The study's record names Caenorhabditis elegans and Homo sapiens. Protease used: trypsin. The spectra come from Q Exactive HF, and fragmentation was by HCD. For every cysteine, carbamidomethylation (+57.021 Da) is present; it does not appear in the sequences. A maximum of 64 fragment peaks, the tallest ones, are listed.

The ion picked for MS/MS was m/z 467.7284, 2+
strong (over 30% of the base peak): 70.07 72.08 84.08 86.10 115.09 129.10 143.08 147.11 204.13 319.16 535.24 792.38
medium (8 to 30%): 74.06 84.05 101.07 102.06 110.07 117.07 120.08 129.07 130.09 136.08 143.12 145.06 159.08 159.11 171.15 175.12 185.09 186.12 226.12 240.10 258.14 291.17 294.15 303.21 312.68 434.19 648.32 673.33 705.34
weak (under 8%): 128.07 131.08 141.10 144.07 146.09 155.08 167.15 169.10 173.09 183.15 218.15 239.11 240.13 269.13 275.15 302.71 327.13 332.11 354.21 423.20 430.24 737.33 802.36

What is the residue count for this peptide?
Residue count: 10.

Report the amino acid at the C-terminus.
K (lysine).

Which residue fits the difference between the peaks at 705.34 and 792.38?
The gap equals 87.04 and corresponds to serine (S), which has a residue mass of 87.03.

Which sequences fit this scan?
1. AASGLTDDGK | confident, 99%

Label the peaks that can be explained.
a_2 115.09; b_2 143.08; K-NH3 immonium 84.08; L/I immonium 86.10; y_1-H2O 129.10; y_2 204.13; y_5 535.24; y_1 147.11; y_8 792.38; y_3 319.16; y_1-NH3 130.09; int. SGL 258.14; y_7 705.34; y_4 434.19; T immonium 74.06; int. AS 159.08; y_6 648.32; int. SG-CO 117.07; y_2-H2O 186.12; int. SG 145.06; int. SGL-H2O 240.13; int. TDD 332.11; b_4-H2O 269.13; int. AS-CO 131.08; y_9-H2O++ 423.20

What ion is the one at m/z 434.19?
m/z 434.19 is due to y_4, that is, the last 4 residues (DDGK), charge 1+.